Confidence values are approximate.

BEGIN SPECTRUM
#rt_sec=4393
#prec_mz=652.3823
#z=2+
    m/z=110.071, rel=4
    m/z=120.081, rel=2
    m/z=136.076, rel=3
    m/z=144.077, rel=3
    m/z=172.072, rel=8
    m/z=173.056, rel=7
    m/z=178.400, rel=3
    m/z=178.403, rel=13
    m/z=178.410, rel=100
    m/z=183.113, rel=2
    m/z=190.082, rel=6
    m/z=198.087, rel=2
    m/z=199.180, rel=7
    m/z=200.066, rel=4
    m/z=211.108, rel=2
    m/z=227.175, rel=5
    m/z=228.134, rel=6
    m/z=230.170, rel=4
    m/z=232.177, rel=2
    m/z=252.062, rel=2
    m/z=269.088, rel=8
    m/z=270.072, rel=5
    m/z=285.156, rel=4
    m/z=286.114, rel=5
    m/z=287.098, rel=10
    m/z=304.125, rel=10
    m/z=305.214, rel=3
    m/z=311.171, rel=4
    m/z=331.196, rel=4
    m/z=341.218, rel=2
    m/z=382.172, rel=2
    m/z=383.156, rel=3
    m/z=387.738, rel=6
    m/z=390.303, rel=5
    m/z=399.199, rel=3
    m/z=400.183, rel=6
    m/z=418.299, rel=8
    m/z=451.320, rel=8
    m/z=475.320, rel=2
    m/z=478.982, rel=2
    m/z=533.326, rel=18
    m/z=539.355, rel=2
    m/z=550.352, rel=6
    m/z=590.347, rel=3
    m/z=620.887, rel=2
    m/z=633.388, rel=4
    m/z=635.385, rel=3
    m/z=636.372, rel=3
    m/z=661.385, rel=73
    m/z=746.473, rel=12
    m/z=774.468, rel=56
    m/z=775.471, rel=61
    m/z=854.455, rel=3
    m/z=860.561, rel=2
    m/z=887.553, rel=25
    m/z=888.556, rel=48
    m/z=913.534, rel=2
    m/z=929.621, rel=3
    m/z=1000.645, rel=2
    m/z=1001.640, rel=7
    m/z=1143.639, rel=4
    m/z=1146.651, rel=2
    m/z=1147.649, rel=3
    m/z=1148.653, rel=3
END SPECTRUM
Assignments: 190.082 = y2 +GN, 304.125 = y3 +N, 418.299 = b1 +(tmtpro)-L, 533.326 = b2 +D, 661.385 = b3 +Q, 774.468 = b4 +I, 887.553 = b5 +L, 1000.645 = b6 +L, 172.072 = y2-H2O, 173.056 = y2-NH3, 286.114 = y3-H2O, 287.098 = y3-NH3, 399.199 = y4-H2O, 400.183 = y4-NH3, 390.303 = a1, 633.388 = a3, 746.473 = a4, 285.156 = LNG internal, 341.218 = LLN internal, 305.214 = tag ion
Putative peptide: (tmtpro)-LDQILLNGN, 99%
Chemical formula: C51[13C]7H99N13[15N]2O18 | Calculated monoisotopic mass: 1302.7468 Da | Mass error: +2.5 ppm | Share of listed intensity explained: 42% | Bonds covered: 7 of 8 | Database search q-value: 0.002 | From protein: U6 snRNA-associated Sm-like protein LSm5 (LSM5, Q9Y4Y9) | Residues: 69-77 | Protein's organism: Homo sapiens | Specificity: one end was not made by the enzyme

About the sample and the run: Species: Homo sapiens. The sample: strain: HCT116; material: cell lysate; extract: soluble fraction after 48-58 °C heat gradient; multiplexed treatments: water control, O-acetyl-ADP-ribose, ADP-ribose, nicotinamide, NAD, AMP (1 mM each). The enzyme used for digestion was trypsin. The peptide ions were fragmented by HCD; the mass spectrometer was Orbitrap Fusion Lumos.